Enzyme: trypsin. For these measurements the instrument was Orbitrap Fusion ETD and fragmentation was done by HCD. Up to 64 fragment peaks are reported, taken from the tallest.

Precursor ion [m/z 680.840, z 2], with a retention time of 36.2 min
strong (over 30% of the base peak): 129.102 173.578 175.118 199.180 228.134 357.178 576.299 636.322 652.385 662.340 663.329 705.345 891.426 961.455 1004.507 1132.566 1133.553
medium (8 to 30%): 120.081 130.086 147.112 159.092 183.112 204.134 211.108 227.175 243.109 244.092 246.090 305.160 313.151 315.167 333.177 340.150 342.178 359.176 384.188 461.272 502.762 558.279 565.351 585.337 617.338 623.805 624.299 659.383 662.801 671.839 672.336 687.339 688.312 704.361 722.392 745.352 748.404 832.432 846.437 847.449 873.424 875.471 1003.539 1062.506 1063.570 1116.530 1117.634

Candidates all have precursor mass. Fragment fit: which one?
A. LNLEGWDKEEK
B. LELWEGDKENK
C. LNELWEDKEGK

Answer: C

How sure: confident
Peak labels: 129.102 -> y1-18, 130.086 -> y1-17, 147.112 -> y1, 159.092 -> imm(W), 204.134 -> y2, 211.108 -> b2-17, 228.134 -> b2, 244.092 -> NE internal, 315.167 -> y3-18, 333.177 -> y3, 340.150 -> b3-17, 357.178 -> b3, 461.272 -> y4, 502.762 -> y8^2, 558.279 -> y5-18, 576.299 -> y5, 624.299 -> y10^2, 671.839 -> prec-18^2, 672.336 -> prec-17^2, 687.339 -> y6-18, 688.312 -> y6-17, 705.345 -> y6, 873.424 -> y7-18, 891.426 -> y7, 1004.507 -> y8, 1116.530 -> y9-17, 1133.553 -> y9